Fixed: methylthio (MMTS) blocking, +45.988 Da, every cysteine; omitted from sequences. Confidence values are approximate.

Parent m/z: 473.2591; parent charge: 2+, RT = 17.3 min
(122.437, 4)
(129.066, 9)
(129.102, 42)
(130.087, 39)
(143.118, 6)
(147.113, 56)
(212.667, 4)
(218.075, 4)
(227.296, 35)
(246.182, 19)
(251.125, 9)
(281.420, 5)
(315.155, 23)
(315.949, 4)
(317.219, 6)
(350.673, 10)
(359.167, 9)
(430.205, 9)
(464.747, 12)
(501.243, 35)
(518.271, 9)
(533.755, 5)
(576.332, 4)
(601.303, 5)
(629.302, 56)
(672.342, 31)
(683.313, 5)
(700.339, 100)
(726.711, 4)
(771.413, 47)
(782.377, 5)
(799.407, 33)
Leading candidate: RSDAAQAVK
Match confidence: almost certain
Mods: none
Chemical formula: C38H68N14O14
Calculated mass: 944.5039 Da
Mass error: -0.3 ppm
Share of listed intensity explained: 85%
Bonds covered: 6 of 8
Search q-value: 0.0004
Protein match: Chaperone protein ClpB1 (CLPB1, P42730)
Protein's organism: Arabidopsis thaliana
Order taken from the database: R1-D3
Fragment assignments: 129.102 (y1-H2O), 130.087 (y1-NH3), 147.113 (y1), 246.182 (y2), 251.125 (b5++), 315.155 (b6++), 317.219 (y3), 350.673 (b7++), 359.167 (b3), 430.205 (b4), 464.747 (precursor-NH3++), 501.243 (b5), 601.303 (a6), 629.302 (b6), 672.342 (a7), 683.313 (b7-NH3), 700.339 (b7), 771.413 (a8), 782.377 (b8-NH3), 799.407 (b8)

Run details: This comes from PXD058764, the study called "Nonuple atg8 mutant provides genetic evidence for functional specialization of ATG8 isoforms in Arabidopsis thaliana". The biological source of the sample is Arabidopsis thaliana. Sample details: strain: Col-0; material: seedlings, 7-day-old; extract: streptavidin pull-down of biotinylated proteins, on-bead trypsin digest. Proteins were subjected to digestion with trypsin. Acquired on Orbitrap Exploris 480 with HCD.